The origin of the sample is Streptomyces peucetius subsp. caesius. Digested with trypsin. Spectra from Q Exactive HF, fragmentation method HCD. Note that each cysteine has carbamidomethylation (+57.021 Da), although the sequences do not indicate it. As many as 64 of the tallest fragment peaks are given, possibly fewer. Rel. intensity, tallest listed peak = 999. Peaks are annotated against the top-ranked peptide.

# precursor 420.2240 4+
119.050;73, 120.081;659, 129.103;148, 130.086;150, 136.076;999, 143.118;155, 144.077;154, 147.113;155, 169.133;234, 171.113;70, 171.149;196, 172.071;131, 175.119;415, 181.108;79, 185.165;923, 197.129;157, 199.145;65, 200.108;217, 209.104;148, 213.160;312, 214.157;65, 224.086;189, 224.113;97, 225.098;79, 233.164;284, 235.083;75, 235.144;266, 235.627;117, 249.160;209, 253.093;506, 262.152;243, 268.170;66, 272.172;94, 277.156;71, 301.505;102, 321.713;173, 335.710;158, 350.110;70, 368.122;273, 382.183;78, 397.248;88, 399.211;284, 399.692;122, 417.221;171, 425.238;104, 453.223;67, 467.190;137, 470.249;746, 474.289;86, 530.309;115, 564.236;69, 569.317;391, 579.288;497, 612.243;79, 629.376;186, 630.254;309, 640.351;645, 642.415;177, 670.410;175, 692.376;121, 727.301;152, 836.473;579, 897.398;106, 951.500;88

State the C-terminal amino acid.
R, that is, arginine.

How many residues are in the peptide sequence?
15 residues.

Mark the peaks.
175.119 y1 +R
262.152 y2 +S
399.211 y3 +H
200.108 y3(2+)
470.249 y4 +A
235.627 y4(2+)
569.317 y5 +V
640.351 y6 +A
836.473 y8 +PV
951.500 y9 +D
213.160 b2 +VL
382.183 y3-NH3
453.223 y4-NH3
185.165 a2
143.118 internal-VA-CO
169.133 internal-PV-CO
171.113 internal-VA
181.108 internal-AH-CO
197.129 internal-PV
209.104 internal-AH
225.098 internal-HS
249.160 internal-LY-CO
253.093 internal-DH
277.156 internal-LY
368.122 internal-DHD
467.190 internal-VDHD
136.076 immonium Y

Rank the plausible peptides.
VLYVDHDPVAVAHSR
Confidence: very strong

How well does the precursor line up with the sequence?
That is an error of +2.0 ppm, since the calculated m/z is 420.2231.